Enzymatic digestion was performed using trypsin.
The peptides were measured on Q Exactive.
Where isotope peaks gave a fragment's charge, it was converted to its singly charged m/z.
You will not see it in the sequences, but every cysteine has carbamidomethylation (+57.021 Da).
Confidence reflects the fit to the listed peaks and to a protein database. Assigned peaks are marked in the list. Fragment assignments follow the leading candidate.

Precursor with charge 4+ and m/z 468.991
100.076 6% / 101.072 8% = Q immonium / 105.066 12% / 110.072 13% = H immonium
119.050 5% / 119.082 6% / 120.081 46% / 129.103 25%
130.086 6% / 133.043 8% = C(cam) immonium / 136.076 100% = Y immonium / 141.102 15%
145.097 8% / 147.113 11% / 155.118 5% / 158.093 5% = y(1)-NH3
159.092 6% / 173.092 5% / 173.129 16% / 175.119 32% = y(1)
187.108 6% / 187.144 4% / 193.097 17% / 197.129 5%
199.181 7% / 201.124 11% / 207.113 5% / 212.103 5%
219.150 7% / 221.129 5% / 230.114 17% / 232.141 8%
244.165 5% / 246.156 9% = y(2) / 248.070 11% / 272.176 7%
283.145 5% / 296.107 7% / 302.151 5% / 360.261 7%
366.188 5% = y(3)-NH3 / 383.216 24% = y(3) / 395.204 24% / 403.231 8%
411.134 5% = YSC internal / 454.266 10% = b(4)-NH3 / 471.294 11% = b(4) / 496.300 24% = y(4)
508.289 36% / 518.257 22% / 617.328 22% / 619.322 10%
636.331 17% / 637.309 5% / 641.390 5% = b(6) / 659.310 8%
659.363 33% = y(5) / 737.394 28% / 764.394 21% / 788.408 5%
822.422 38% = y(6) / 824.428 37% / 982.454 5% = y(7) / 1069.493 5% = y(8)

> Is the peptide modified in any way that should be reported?
Negative.

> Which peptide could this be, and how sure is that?
KITQLGYSCYYIHAR
Estimated confidence: confident, 99%

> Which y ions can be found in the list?
y1, y2, y3, y4, y5, y6, y7 and y8.

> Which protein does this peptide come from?
Probable eukaryotic initiation factor 4A (Tb10.70.3290, Q38BK1), residues 288 to 302.

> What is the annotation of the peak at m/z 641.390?
The ion observed at m/z 641.390 is b(6). It represents the first 6 residues (KITQLG), charge 1+.